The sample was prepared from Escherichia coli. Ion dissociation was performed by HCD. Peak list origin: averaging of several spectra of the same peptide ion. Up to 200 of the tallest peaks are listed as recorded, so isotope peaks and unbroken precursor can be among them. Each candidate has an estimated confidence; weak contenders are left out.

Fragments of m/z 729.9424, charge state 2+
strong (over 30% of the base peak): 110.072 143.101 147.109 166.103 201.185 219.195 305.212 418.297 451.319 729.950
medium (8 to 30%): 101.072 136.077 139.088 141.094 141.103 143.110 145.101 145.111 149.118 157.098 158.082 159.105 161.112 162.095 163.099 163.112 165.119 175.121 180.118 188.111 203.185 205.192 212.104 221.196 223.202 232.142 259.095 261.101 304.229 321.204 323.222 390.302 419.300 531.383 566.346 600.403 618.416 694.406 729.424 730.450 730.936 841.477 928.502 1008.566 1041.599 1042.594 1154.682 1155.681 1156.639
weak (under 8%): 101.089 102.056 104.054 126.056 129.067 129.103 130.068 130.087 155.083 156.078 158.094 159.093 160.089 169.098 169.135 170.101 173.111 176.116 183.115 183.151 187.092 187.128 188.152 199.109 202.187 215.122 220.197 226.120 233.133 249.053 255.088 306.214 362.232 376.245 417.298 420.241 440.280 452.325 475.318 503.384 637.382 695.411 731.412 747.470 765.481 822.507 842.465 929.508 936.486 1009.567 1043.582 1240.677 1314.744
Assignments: 305.212 [cleaved tag], 306.214 [cleaved tag isotope], 390.302 [a1], 418.297 [b1], 419.300 [b1 isotope], 451.319 [y1], 452.325 [y1 isotope], 503.384 [a2], 531.383 [b2], 566.346 [y2], 600.403 [b3-H2O], 618.416 [b3], 637.382 [y3], 694.406 [y4], 695.411 [y4 isotope], 729.950 [precursor²⁺], 730.450 [precursor²⁺ isotope], 747.470 [b4-H2O], 765.481 [b4], 822.507 [b5], 841.477 [y5], 928.502 [y6], 929.508 [y6 isotope], 1008.566 [b7], 1009.567 [b7 isotope], 1041.599 [y7], 1042.594 [y7 isotope], 1043.582 [y7 2nd isotope]
Sequence: [iTRAQ8plex]-ILSFGADK[iTRAQ8plex], 99%
PTMs: an iTRAQ 8-plex tag on the N-terminus and an iTRAQ 8-plex tag on K8; Monoisotopic mass: 1457.8703 Da; Explained intensity: 32%; Bond coverage: 7 of 7; Residues the ladder does not order: none